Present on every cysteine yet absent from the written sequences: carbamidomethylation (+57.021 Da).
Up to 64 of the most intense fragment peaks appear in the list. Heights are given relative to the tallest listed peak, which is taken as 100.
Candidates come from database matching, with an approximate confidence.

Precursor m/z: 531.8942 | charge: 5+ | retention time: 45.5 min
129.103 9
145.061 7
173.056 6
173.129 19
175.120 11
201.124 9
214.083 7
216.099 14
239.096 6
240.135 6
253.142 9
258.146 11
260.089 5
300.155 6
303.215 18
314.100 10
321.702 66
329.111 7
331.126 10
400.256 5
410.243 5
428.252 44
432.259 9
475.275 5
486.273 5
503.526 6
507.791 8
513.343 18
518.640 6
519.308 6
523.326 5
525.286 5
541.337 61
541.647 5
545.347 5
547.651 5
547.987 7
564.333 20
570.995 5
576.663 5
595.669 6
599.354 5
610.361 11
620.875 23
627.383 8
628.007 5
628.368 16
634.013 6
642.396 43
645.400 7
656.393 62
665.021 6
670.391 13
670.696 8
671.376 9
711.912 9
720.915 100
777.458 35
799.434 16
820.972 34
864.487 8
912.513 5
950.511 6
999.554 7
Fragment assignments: y1 175.120, y2 303.215, y3 432.259, y4 545.347, y5 642.396, y5++ 321.702, y8++ 507.791, y9++ 564.333, y10++ 620.875, y11++ 656.393, y12++ 720.915, y13++ 777.458, y13+++ 518.640, y14++ 820.972, y14+++ 547.651, y15++ 864.487, y15+++ 576.663, y16+++ 595.669, y17++ 950.511, y17+++ 634.013, b2 258.146, b4 428.252, b5 541.337, b6 628.368, y12-H2O++ 711.912, b2-H2O 240.135, b4-H2O 410.243, b5-H2O 523.326, b6-H2O 610.361, a4 400.256, a5 513.343, internal-GS 145.061, internal-DG 173.056, internal-IS-CO 173.129, internal-IS 201.124, internal-SQ 216.099, internal-DGS 260.089, internal-EGL 300.155, internal-SQD 331.126, internal-LRTD 486.273, y14+++ isotope 547.987
Likeliest peptide: KEGLISQDGSSLEALLRTDPLEKR, 99%
Modifications: none; Chemical formula: C113H195N33O40; Calculated monoisotopic mass: 2654.4239 Da; Mass error: +4.0 ppm; Intensity explained: 82%; Cleavages seen: 19 of 23; Source protein: Zinc finger protein ubi-d4 (DPF2, Q92785); Location: 108-131; Neutral mass: 2654.435 Da

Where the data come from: Sample from Homo sapiens. The digestion used trypsin. For these spectra the fragmentation method was HCD.